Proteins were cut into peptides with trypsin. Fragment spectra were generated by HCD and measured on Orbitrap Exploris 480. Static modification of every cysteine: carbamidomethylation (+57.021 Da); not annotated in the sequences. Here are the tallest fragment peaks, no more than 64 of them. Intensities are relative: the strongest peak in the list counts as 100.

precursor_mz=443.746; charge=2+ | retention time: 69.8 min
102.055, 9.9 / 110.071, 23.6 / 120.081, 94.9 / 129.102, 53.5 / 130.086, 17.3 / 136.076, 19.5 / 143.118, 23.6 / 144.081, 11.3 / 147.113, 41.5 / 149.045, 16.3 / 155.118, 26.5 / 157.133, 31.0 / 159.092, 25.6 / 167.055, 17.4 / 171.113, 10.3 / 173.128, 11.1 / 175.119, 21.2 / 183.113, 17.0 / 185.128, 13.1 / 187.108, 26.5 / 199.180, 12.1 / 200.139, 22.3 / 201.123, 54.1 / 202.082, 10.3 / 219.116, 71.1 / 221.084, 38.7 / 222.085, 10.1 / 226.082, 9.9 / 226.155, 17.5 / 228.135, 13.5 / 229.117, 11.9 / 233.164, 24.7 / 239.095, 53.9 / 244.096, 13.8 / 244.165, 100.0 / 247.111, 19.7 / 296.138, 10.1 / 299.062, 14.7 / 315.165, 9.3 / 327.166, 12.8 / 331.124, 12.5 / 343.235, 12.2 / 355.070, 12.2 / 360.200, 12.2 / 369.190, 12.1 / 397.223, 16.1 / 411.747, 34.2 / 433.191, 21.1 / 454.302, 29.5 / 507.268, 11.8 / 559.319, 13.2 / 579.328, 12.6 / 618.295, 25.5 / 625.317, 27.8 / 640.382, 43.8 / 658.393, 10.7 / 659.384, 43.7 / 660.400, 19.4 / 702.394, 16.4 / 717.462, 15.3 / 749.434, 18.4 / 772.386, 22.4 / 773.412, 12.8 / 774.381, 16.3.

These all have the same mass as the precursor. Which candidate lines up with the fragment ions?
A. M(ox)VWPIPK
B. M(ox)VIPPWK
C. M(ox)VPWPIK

A, namely M(ox)VWPIPK.

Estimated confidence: 99%
Explained peaks:
- 147.113: y(1)
- 244.165: y(2)
- 454.302: y(4)
- 640.382: y(5)
- 247.111: b(2)
- 433.191: b(3)
- 129.102: y(1)-H2O
- 130.086: y(1)-NH3
- 226.155: y(2)-H2O
- 183.113: b(2)-CH4SO
- 369.190: b(3)-CH4SO
- 579.328: b(5)-CH4SO
- 625.317: b(5)-H2O
- 219.116: a(2)
- 411.747: precursor-CH4SO^2+
- 397.223: internal WPI
- 159.092: imm. W